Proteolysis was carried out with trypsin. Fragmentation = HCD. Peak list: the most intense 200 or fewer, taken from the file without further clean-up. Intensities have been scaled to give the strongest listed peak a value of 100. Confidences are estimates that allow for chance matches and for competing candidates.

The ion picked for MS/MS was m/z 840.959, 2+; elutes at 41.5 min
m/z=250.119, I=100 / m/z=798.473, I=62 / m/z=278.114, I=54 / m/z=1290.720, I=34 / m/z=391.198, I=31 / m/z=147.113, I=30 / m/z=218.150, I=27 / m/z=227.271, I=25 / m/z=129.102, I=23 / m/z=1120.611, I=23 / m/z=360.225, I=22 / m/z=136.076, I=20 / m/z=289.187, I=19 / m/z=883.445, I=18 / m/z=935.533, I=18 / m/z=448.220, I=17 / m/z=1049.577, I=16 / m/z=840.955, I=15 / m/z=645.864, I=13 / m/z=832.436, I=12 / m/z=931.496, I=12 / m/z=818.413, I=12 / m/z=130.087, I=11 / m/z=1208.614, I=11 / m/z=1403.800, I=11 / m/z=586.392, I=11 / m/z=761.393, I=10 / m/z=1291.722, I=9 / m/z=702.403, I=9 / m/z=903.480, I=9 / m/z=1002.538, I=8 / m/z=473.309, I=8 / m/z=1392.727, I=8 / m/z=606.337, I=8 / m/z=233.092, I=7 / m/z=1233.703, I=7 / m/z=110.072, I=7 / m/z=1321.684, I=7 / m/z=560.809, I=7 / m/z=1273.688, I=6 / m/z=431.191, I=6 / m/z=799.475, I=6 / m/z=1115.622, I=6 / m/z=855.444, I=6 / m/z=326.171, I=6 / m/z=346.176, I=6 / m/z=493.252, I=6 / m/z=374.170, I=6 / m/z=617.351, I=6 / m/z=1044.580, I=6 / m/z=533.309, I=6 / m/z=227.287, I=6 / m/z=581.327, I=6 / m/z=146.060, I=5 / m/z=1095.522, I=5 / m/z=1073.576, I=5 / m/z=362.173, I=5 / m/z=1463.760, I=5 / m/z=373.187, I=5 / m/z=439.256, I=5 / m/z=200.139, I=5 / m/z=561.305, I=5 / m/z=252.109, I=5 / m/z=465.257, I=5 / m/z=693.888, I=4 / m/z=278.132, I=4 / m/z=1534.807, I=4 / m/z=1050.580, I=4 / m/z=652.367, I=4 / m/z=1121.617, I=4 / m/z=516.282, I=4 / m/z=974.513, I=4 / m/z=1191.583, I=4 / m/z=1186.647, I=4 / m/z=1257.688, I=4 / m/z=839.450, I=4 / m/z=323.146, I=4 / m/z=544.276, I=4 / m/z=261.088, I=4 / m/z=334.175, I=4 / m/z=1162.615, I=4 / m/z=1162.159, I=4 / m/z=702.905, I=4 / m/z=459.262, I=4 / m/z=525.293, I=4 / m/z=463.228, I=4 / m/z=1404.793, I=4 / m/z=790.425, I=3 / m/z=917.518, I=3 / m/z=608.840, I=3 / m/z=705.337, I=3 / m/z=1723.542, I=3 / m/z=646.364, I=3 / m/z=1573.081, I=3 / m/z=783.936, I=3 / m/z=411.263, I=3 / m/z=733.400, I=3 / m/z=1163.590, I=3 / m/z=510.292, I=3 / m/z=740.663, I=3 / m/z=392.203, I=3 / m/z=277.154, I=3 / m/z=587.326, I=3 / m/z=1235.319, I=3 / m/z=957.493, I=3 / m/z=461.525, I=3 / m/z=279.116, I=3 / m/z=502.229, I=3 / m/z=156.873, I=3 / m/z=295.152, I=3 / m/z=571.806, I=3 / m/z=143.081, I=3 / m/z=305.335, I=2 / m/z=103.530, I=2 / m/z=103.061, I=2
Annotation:
m/z 147.113: y1 +K
m/z 218.150: y2 +A
m/z 289.187: y3 +A
m/z 360.225: y4 +A
m/z 473.309: y5 +I
m/z 586.392: y6 +L
m/z 798.473: y8 +PD
m/z 935.533: y9 +H
m/z 1049.577: y10 +N
m/z 525.293: y10++
m/z 1120.611: y11 +A
m/z 560.809: y11++
m/z 1233.703: y12 +L
m/z 617.351: y12++
m/z 1290.720: y13 +G
m/z 645.864: y13++
m/z 1403.800: y14 +L
m/z 702.403: y14++
m/z 783.936: y15++ +Y
m/z 278.114: b2 +NY
m/z 391.198: b3 +L
m/z 448.220: b4 +G
m/z 883.445: b8
m/z 1095.522: b10 +PD
m/z 1208.614: b11 +L
m/z 1321.684: b12 +I
m/z 1392.727: b13 +A
m/z 1463.760: b14 +A
m/z 1534.807: b15 +A
m/z 129.102: y1-H2O
m/z 130.087: y1-NH3
m/z 200.139: y2-H2O
m/z 917.518: y9-H2O
m/z 459.262: y9-H2O++
m/z 516.282: y10-H2O++
m/z 608.840: y12-NH3++
m/z 1273.688: y13-NH3
m/z 693.888: y14-NH3++
m/z 261.088: b2-NH3
m/z 373.187: b3-H2O
m/z 374.170: b3-NH3
m/z 431.191: b4-NH3
m/z 544.276: b5-NH3
m/z 1191.583: b11-NH3
m/z 250.119: a2
m/z 855.444: a8
m/z 840.955: p++
m/z 143.081: internal-AA
m/z 252.109: internal-NH
m/z 277.154: internal-YL
m/z 323.146: internal-ANH
m/z 326.171: internal-PDL
m/z 334.175: internal-YLG
m/z 439.256: internal-PDLI
m/z 463.228: internal-HPDL
m/z 510.292: internal-PDLIA
m/z 581.327: internal-PDLIAA
m/z 110.072: imm H
m/z 136.076: imm Y
m/z 279.116: b2 isotope
m/z 392.203: b3 isotope
m/z 646.364: y13++ isotope
m/z 702.905: y14++ isotope
m/z 799.475: y8 isotope
m/z 1050.580: y10 isotope
m/z 1121.617: y11 isotope
m/z 1291.722: y13 isotope
m/z 1404.793: y14 isotope
Match: NYLGLANHPDLIAAAK (near certain, 99%)
Modifications: none
Intensity explained: 77%
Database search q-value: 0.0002
Neutral mass: 1679.903 Da
Cleavage: one end was not made by the enzyme